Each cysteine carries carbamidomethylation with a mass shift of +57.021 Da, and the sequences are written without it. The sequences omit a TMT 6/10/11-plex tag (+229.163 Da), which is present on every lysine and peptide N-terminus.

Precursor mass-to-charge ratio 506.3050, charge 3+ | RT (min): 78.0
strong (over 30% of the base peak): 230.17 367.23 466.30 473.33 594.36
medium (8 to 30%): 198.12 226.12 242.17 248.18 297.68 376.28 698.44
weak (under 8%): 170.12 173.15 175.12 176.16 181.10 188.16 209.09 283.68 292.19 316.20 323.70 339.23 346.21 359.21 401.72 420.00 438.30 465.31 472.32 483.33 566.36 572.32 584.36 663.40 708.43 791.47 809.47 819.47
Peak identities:
376.28 y1 +K
473.33 y2 +P
698.44 y4 +PQ
594.36 b3 +ARH
297.68 b3++
819.47 b5 +QP
584.36 y3-NH3
401.72 b5-NH3++
566.36 a3
198.12 int. QP-CO
226.12 int. QP
230.17 cleaved tag
Proposed peptide: ARHQPPQPK
How sure: about even, 40%
Runners-up: ARHPQPQPK [less likely, 10%]; other [about even, 50%]
These differ by one swap of neighbours.
Observed mass: 1515.893 Da

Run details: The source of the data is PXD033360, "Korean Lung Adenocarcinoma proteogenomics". Taxon: Homo sapiens. Experimental condition: material: lung tissue; clinical group: never-smoker lung adenocarcinoma without EGFR or ALK alteration; extract: tryptic peptides, high-pH reversed-phase fraction, global proteome; fraction: 20. The digest was prepared with trypsin. Setup: Q Exactive, HCD.